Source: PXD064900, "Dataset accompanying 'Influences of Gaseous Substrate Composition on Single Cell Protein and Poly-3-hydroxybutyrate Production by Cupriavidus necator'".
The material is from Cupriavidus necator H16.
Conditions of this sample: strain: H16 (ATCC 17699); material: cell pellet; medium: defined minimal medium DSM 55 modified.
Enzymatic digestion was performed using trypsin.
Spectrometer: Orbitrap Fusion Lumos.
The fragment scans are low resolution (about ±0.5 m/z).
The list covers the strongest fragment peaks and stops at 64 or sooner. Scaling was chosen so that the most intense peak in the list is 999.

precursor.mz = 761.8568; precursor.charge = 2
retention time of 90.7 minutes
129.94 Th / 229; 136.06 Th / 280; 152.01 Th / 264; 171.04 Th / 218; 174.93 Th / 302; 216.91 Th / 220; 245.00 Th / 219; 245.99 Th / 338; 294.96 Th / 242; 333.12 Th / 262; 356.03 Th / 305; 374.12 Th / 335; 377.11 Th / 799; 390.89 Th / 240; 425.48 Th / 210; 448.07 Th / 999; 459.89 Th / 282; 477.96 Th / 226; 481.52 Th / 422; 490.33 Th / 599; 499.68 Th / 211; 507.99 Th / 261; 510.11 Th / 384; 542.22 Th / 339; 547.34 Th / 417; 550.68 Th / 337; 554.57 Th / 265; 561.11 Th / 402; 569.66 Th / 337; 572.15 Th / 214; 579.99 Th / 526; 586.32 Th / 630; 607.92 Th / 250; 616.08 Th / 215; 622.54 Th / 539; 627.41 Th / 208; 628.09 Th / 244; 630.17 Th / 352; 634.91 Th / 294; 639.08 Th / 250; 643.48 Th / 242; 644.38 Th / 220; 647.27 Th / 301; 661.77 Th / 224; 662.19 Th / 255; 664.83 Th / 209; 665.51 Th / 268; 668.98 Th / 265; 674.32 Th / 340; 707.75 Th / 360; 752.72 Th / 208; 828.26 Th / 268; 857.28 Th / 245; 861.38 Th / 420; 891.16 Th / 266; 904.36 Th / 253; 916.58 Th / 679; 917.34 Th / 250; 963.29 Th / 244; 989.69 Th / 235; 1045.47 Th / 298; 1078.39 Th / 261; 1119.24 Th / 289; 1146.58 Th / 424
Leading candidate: M[+15.9949]NDTEIELIDSAR
Match probability: 99%
Could also be: n/a
Molecular formula: C61H103N17O26S
Monoisotopic mass: 1521.6981 Da
Cleavages seen: 9 of 12
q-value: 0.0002
Neutral mass: 1521.699 Da
Fragment matches: 174.93 (y1), 245.00 (b2-NH3), 245.99 (y2), 333.12 (y3), 377.11 (b3), 448.07 (y4), 459.89 (b4-H2O), 477.96 (b4), 561.11 (y5), 674.32 (y6), 752.72 (prec-H2O^2), 916.58 (y8), 1045.47 (y9), 1146.58 (y10)